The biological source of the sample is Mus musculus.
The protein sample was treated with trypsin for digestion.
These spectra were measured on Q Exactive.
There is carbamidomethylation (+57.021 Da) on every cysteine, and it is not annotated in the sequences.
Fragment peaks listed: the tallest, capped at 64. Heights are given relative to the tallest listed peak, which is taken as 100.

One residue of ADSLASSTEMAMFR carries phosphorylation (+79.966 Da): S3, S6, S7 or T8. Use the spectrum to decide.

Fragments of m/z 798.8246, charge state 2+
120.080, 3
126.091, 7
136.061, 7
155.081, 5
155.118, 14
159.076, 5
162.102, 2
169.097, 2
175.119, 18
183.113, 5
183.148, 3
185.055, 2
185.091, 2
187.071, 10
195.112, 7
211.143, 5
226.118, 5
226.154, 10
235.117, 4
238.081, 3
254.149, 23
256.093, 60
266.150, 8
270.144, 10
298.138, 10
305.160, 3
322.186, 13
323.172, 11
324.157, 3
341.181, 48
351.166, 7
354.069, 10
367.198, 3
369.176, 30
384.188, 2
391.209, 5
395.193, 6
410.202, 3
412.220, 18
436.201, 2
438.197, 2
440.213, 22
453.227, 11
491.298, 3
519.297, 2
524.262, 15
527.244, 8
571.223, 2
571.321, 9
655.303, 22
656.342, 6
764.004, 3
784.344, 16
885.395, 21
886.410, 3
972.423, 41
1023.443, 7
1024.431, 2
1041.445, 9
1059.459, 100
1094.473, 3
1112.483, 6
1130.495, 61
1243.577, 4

When tested against b3 at 354.069, y9 at 1059.459 and y10 at 1130.495, the placement at S3 holds and the placement at S6 does not. On the basis of y8 at 972.423, y9 at 1059.459 and y10 at 1130.495, the site that fits is S3, not S7. S3, not T8, is consistent with y8 at 972.423, y9 at 1059.459 and y10 at 1130.495. The modified site is S3, giving ADS[+79.9663]LASSTEMAMFR.

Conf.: 0.99
Identified fragments: F immonium 120.080 | a2 159.076 | y1 175.119 | b2 187.071 | b3-H3PO4 256.093 | y2-NH3 305.160 | y2 322.186 | b3 354.069 | b4-H3PO4 369.176 | y3-NH3 436.201 | b5-H3PO4 440.213 | y3 453.227 | y4 524.262 | b6-H3PO4 527.244 | y5 655.303 | y6 784.344 | y7 885.395 | y8 972.423 | y9-H2O 1041.445 | y9 1059.459 | y10-H2O 1112.483 | y10 1130.495 | y11 1243.577